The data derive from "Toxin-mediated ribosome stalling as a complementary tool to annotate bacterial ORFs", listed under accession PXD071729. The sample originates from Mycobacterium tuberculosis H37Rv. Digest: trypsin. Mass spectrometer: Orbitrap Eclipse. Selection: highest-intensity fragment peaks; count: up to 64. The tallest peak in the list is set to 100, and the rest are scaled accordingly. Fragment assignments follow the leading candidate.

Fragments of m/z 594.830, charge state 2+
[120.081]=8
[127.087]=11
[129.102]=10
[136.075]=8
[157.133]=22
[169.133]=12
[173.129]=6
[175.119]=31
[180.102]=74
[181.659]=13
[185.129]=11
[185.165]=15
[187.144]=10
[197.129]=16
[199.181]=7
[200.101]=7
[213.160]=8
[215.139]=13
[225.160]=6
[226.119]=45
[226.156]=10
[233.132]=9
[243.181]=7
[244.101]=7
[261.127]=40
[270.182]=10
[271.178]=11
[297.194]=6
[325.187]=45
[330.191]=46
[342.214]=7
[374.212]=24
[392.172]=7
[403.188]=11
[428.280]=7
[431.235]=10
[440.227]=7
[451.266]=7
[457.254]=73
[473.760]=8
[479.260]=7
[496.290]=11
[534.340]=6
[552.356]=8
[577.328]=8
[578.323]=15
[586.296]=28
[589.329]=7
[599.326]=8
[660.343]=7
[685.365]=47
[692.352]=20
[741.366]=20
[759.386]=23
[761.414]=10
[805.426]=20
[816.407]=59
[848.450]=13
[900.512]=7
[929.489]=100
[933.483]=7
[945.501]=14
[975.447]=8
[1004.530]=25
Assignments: F immonium (120.081); a2 (157.133); y1 (175.119); b2 (185.129); y4 (431.235); y6 (692.352); y7 (805.426); y8 (933.483); y9 (1004.530)
Leading candidate: AIAQLNFANAR, 90%
Share of listed intensity explained: 13%
Protein match: Possible lipid carrier protein or keto acyl-CoA thiolase (Rv0914c, I6XWJ8)
Species: Mycobacterium tuberculosis
Neutral mass: 1187.645 Da
Stretches of unproven order: A1-I2, N6-F7, A8-A10
Likely also present: LM[+15.9949]LMVEPGAGR, charge 2, m/z 595.31; its peaks: b2 (261.127); b3 (374.212); y5 (457.254); y6 (586.296); y7 (685.365); y8 (816.407); y9 (929.489)